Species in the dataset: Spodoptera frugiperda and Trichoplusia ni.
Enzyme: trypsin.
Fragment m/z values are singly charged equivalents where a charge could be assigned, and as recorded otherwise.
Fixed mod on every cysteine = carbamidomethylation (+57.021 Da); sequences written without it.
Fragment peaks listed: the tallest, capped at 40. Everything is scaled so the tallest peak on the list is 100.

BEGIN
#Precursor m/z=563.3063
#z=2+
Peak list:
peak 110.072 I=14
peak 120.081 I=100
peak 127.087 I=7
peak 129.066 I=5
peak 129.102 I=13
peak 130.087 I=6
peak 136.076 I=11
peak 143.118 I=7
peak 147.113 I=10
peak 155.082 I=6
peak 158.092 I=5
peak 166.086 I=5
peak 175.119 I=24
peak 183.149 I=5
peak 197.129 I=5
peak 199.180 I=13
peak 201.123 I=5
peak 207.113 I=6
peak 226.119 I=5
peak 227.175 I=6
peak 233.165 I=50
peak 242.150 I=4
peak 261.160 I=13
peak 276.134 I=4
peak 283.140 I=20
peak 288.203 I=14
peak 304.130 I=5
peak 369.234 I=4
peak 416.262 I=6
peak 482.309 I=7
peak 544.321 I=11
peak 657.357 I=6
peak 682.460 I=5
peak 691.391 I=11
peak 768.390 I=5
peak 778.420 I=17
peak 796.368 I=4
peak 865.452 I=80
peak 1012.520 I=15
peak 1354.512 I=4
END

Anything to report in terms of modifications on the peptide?
No modification to report.

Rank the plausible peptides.
#1 LFSSFQQLR - 0.99

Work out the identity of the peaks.
120.081 = F immonium, 158.092 = y1-NH3, 175.119 = y1, 233.165 = a2, 242.150 = internal QL, 261.160 = b2, 276.134 = internal FQ, 288.203 = y2, 416.262 = y3, 544.321 = y4, 691.391 = y5, 778.420 = y6, 865.452 = y7, 1012.520 = y8